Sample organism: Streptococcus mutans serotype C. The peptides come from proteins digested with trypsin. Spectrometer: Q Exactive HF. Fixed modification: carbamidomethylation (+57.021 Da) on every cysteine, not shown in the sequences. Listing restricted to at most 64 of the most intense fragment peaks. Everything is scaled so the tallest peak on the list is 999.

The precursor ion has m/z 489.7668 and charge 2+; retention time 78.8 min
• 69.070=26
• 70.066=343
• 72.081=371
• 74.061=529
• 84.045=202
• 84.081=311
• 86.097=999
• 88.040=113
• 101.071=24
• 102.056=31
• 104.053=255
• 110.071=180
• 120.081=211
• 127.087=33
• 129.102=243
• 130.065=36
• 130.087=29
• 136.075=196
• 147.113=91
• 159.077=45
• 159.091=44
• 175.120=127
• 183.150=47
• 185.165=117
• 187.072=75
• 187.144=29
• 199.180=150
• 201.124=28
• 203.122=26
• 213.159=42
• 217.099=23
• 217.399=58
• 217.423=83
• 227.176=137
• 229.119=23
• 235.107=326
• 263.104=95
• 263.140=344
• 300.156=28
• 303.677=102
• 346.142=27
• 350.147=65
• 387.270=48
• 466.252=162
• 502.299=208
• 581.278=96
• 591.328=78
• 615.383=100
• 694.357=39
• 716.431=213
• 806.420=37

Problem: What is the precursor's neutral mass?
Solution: 977.519 Da, the result of (m/z minus 1.00728) times 2.

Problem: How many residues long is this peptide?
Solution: Residues: 8.

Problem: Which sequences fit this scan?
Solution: DFTIDIVR
Confidence: firm

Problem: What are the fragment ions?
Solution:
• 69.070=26 [n/a]
• 70.066=343 [n/a]
• 72.081=371 [V immonium]
• 74.061=529 [T immonium]
• 84.045=202 [n/a]
• 84.081=311 [n/a]
• 86.097=999 [L/I immonium]
• 88.040=113 [a1+]
• 101.071=24 [n/a]
• 102.056=31 [n/a]
• 104.053=255 [n/a]
• 110.071=180 [n/a]
• 120.081=211 [F immonium]
• 127.087=33 [n/a]
• 129.102=243 [n/a]
• 130.065=36 [n/a]
• 130.087=29 [n/a]
• 136.075=196 [n/a]
• 147.113=91 [n/a]
• 159.077=45 [n/a]
• 159.091=44 [n/a]
• 175.120=127 [y1+]
• 183.150=47 [n/a]
• 185.165=117 [n/a]
• 187.072=75 [n/a]
• 187.144=29 [n/a]
• 199.180=150 [n/a]
• 201.124=28 [n/a]
• 203.122=26 [n/a]
• 213.159=42 [n/a]
• 217.099=23 [n/a]
• 217.399=58 [n/a]
• 217.423=83 [n/a]
• 227.176=137 [n/a]
• 229.119=23 [n/a]
• 235.107=326 [a2+]
• 263.104=95 [b2+]
• 263.140=344 [n/a]
• 300.156=28 [n/a]
• 303.677=102 [n/a]
• 346.142=27 [b3-H2O+]
• 350.147=65 [n/a]
• 387.270=48 [y3+]
• 466.252=162 [n/a]
• 502.299=208 [y4+]
• 581.278=96 [n/a]
• 591.328=78 [n/a]
• 615.383=100 [y5+]
• 694.357=39 [n/a]
• 716.431=213 [y6+]
• 806.420=37 [n/a]

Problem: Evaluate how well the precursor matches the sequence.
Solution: +0.9 ppm, based on a calculated m/z of 489.7664.

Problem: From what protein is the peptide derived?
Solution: Anaerobic ribonucleoside-triphosphate reductase (nrdD, A0AAX1K1A9), residues 530 to 537.